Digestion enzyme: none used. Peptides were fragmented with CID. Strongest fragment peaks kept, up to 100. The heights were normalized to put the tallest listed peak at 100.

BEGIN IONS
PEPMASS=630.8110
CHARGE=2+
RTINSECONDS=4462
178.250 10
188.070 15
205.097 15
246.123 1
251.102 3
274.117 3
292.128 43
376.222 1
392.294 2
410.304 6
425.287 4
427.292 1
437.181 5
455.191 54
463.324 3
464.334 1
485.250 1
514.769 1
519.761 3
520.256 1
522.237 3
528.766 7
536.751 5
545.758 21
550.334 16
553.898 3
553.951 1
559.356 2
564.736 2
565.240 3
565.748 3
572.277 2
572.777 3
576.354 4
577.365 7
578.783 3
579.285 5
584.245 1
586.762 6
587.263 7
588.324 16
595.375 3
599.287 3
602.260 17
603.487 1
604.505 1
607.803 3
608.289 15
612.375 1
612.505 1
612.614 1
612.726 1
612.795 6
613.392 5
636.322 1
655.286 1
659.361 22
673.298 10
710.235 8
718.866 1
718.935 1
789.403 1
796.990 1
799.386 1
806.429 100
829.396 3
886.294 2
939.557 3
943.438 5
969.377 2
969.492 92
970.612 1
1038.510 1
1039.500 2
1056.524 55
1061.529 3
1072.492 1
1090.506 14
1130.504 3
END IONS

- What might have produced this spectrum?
  AVFNRAFYSW
Estimated confidence: 99%
Other possibilities: -

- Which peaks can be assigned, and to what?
  y1 (205.097); y2 (292.128); y3 (455.191); y4 (602.260); y5 (673.298); y6 (829.396); y7 (943.438); y8 (1090.506); y8^2 (545.758); b5 (588.324); b6 (659.361); b7 (806.429); b8 (969.492); b8^2 (485.250); b9 (1056.524); b9^2 (528.766); y2-H2O (274.117); y3-H2O (437.181); y4-H2O (584.245); y5-H2O (655.286); y8-H2O (1072.492); y8-H2O^2 (536.751); b7-NH3 (789.403); b9-H2O (1038.510); b9-NH3 (1039.500); b9-H2O^2 (519.761); b9-NH3^2 (520.256); internal YS (251.102)

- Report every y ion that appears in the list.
  y1, y2, y3, y4, y5, y6, y7 and y8.

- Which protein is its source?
  Membrane-bound transcription factor site-2 protease (MBTPS2, O43462), residues 55 to 64.

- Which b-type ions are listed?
  b5, b6, b7, b8 and b9.